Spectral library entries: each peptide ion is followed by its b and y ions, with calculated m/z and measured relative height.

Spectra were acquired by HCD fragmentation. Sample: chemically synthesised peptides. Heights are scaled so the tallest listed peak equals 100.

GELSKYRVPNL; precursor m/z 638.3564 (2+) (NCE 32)
  1144.611:3 (b10)
  1089.641:21 (y9)
  976.557:98 (y8)
  933.515:37 (b8)
  889.525:50 (y7)
  834.447:21 (b7)
  761.430:100 (y6)
  678.346:6 (b6)
  609.846:7 (y10(2+))
  598.367:27 (y5)
  572.809:23 (b10(2+))
  545.324:48 (y9(2+))
  515.788:5 (b9(2+))
  515.282:2 (b5)
  488.782:43 (y8(2+))
  467.261:7 (b8(2+))
  445.266:18 (y7(2+))
  442.266:8 (y4)
  417.727:7 (b7(2+))
  387.187:12 (b4)
  343.198:48 (y3)
  300.155:24 (b3)
  246.145:7 (y2)
  187.071:48 (b2)
  132.102:2 (y1)

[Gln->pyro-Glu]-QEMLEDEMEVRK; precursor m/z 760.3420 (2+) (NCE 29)
  1035.478:96 (y8)
  906.435:93 (y7)
  791.408:42 (y6)
  662.365:38 (y5)
  640.305:17 (y10(2+))
  614.249:12 (b5)
  574.784:20 (y9(2+))
  531.325:17 (y4)
  485.206:52 (b4)
  402.282:19 (y3)
  372.122:100 (b3)
  303.214:14 (y2)

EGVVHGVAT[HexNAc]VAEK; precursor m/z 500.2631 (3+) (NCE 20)
  821.425:22 (y6)
  685.370:59 (y12(2+))
  678.357:32 (b7)
  656.859:45 (y11(2+))
  607.325:47 (y10(2+))
  579.289:9 (b6)
  557.791:25 (y9(2+))
  522.267:100 (b5)
  446.261:33 (y4)
  385.208:46 (b4)
  347.193:56 (y3)
  286.140:51 (b3)
  276.155:19 (y2)
  147.113:42 (y1)

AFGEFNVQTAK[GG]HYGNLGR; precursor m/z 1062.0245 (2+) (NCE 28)
  1607.760:11 (b13)
  1571.804:20 (y13)
  1457.761:32 (y12)
  1444.697:16 (b12)
  1358.692:100 (y11)
  1307.638:15 (b11)
  1230.634:68 (y10)
  1129.586:41 (y9)
  1058.549:51 (y8)
  1026.506:21 (y17(2+))
  994.463:11 (b9)
  952.972:59 (y16(2+))
  924.461:13 (y15(2+))
  893.415:7 (b8)
  859.940:52 (y14(2+))
  816.411:85 (y7)
  786.406:37 (y13(2+))
  765.357:29 (b7)
  729.384:9 (y12(2+))
  679.352:55 (y6)
  666.288:7 (b6)
  516.289:48 (y5)
  459.267:9 (y4)
  405.177:16 (b4)
  345.224:11 (y3)
  276.134:8 (b3)
  232.140:13 (y2)
  219.113:7 (b2)
  175.119:19 (y1)

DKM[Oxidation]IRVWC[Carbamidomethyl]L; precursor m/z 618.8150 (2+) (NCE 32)
  993.501:98 (y7)
  945.497:48 (b7)
  846.465:100 (y6)
  759.418:24 (b6)
  733.381:67 (y5)
  660.350:26 (b5)
  561.302:21 (y8(2+))
  553.268:30 (b8(2+))
  504.249:8 (b4)
  478.212:12 (y3)
  473.252:15 (b7(2+))
  391.165:13 (b3)
  292.133:95 (y2)
  244.129:48 (b2)
  132.102:19 (y1)

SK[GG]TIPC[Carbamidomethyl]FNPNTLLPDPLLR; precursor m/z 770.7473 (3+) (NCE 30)
  1487.731:1 (b12)
  1362.774:2 (y12)
  1248.731:9 (y11)
  1151.678:3 (y10)
  1062.504:13 (b8)
  1037.635:10 (y9)
  948.461:4 (b7)
  936.588:17 (y8)
  883.967:10 (y15(2+))
  823.504:30 (y7)
  801.392:4 (b6)
  744.369:4 (b12(2+))
  710.420:100 (y6)
  687.827:9 (b11(2+))
  641.362:1 (b5)
  624.869:8 (y11(2+))
  613.367:4 (y5)
  544.309:25 (b4)
  498.340:68 (y4)
  431.225:7 (b3)
  412.255:3 (y7(2+))
  355.713:12 (y6(2+))
  330.177:8 (b2)
  175.119:4 (y1)